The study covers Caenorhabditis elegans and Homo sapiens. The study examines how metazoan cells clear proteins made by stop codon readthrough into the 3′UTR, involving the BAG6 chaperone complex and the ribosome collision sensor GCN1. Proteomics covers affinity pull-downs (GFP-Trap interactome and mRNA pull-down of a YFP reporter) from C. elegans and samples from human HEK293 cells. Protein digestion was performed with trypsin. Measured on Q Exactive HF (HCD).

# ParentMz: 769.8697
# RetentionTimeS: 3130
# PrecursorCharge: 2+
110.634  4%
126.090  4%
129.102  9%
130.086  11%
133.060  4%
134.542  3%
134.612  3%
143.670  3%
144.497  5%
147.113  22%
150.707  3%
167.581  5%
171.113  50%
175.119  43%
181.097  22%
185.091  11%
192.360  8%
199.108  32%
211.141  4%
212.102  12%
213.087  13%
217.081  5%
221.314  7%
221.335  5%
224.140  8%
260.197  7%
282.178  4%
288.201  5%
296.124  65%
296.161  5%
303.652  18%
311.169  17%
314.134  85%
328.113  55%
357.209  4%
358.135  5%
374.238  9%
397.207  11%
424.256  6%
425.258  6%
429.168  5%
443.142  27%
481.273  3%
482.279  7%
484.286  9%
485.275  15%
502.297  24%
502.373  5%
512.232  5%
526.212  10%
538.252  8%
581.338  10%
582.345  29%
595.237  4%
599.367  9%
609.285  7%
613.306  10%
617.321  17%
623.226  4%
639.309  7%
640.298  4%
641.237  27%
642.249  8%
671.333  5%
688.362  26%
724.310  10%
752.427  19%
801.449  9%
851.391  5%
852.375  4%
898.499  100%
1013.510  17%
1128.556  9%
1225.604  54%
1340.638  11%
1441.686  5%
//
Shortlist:
  PTDPDDPLADQNIK 99%
Calculated mass: 1537.7260 Da
Bonds covered: 13 of 13
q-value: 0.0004
Protein: Pre-mRNA-splicing factor RBM22 (RBM22, Q9NW64)
Residues whose order the peaks leave open: none
Peak annotations:
| m/z | ion |
|---|---|
| 147.113 | y1 |
| 260.197 | y2 |
| 374.238 | y3 |
| 502.297 | y4 |
| 617.321 | y5 |
| 688.362 | y6 |
| 801.449 | y7 |
| 898.499 | y8 |
| 1013.510 | y9 |
| 1128.556 | y10 |
| 1225.604 | y11 |
| 613.306 | y11(2+) |
| 1340.638 | y12 |
| 1441.686 | y13 |
| 199.108 | b2 |
| 314.134 | b3 |
| 526.212 | b5 |
| 641.237 | b6 |
| 851.391 | b8 |
| 129.102 | y1-18 |
| 130.086 | y1-17 |
| 357.209 | y3-17 |
| 484.286 | y4-18 |
| 485.275 | y4-17 |
| 671.333 | y6-17 |
| 181.097 | b2-18 |
| 296.124 | b3-18 |
| 623.226 | b6-18 |
| 171.113 | a2 |
| 185.091 | int. DP-28 |
| 213.087 | int. DP |
| 217.081 | int. TD |
| 282.178 | int. PLA |
| 328.113 | int. DPD |
| 358.135 | int. DQN |
| 397.207 | int. DPLA |
| 443.142 | int. DPDD |
| 538.252 | int. PDDPL |
| 609.285 | int. PDDPLA |
| 639.309 | int. PLADQN |